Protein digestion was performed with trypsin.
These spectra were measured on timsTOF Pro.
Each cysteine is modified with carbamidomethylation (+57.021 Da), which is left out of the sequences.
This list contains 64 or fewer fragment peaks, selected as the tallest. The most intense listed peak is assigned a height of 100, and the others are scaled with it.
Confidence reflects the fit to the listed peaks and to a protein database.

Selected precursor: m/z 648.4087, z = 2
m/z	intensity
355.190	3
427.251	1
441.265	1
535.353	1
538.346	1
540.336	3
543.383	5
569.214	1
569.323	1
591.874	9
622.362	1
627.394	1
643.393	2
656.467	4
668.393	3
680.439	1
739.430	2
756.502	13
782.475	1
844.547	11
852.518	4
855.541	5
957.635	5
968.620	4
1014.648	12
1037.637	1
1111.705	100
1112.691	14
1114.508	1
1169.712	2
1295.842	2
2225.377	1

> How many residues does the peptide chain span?
Peptide length = 13 residues.

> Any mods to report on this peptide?
No modification to report.

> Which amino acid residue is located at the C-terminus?
Lysine, symbol K.

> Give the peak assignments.
543.383 y5 | 569.323 int PGLSTI | 591.874 y12^2 | 622.362 b7-H2O | 656.467 y6 | 844.547 y8 | 852.518 b9 | 957.635 y9 | 1014.648 y10 | 1111.705 y11

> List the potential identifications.
LAPGLSTIVLAIK - 99%